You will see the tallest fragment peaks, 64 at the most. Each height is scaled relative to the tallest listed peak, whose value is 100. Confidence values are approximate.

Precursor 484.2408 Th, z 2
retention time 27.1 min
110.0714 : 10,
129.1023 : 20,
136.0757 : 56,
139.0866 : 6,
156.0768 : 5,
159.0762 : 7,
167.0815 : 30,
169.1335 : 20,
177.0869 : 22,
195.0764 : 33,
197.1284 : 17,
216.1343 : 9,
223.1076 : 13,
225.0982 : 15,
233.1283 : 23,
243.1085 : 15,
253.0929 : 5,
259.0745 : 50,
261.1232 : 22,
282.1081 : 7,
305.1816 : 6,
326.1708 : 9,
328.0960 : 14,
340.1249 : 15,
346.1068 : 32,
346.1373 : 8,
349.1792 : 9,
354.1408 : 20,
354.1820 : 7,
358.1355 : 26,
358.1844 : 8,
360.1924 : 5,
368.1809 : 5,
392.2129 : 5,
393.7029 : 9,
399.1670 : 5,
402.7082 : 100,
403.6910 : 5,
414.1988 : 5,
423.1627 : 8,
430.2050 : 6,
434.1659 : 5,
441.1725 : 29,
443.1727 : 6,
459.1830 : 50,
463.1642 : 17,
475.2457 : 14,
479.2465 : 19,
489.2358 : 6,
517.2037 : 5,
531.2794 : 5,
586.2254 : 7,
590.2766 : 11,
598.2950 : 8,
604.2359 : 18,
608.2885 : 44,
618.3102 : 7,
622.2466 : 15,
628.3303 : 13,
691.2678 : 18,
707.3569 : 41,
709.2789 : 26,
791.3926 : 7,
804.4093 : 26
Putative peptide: YPVESSKSA - 99%
PTMs: none | Formula: C42H66N10O16 | Calculated mass: 966.4658 Da | Share of listed intensity explained: 40% | Bond coverage: 7 of 8 | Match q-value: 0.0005 | Protein's organism: Homo sapiens | Measured neutral mass: 966.467 Da | Stretches of unproven order: S8-A9
Annotated peaks:
y2 +SA	177.0869
y3 +K	305.1816
y4 +S	392.2129
y5 +S	479.2465
y6 +E	608.2885
y7 +V	707.3569
y7²⁺	354.1820
y8 +P	804.4093
y8²⁺	402.7082
b2 +YP	261.1232
b3 +V	360.1924
b4 +E	489.2358
b7 +SSK	791.3926
y2-H2O	159.0762
y6-H2O	590.2766
y8-H2O²⁺	393.7029
a2	233.1283
PVE internal	326.1708
PVESSK internal	628.3303
Y immonium	136.0757

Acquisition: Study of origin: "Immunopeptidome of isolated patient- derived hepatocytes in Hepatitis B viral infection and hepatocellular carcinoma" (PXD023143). Sample origin: Homo sapiens. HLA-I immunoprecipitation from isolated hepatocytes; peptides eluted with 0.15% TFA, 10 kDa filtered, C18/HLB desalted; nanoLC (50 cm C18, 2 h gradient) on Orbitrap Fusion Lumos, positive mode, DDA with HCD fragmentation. Experimental condition: extract: HLA-I bound peptides (immunoprecipitation). The workflow contained no protease digestion step. Tandem mass spectra were obtained on Orbitrap Fusion Lumos by means of HCD fragmentation.